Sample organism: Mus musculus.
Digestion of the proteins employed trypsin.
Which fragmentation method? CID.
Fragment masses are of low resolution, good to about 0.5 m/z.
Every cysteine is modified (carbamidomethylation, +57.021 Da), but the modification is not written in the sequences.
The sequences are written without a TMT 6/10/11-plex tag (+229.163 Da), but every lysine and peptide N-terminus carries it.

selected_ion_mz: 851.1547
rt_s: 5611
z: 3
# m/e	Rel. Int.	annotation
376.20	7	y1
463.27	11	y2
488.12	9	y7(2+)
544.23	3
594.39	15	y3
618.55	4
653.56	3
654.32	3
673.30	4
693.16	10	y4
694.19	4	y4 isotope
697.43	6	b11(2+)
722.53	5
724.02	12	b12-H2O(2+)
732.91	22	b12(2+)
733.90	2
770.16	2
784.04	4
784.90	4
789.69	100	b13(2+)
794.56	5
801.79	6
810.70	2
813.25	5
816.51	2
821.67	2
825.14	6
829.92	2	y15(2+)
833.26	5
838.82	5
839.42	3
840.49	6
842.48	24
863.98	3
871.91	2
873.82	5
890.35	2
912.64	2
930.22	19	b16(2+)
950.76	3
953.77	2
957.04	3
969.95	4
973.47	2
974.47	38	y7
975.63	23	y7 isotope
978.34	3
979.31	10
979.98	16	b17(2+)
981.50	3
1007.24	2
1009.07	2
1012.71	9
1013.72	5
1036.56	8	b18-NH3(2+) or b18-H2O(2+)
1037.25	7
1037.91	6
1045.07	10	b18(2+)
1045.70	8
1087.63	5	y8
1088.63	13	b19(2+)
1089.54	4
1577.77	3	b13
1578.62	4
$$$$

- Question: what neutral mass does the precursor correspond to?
  2550.442 Da, the result of (m/z minus 1.00728) times 3.

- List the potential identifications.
  RYAICSALAASALPALVMSK
Estimated probability: 99%

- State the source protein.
  Large ribosomal subunit protein uL4 (Rpl4, Q9D8E6), residues 121 to 140.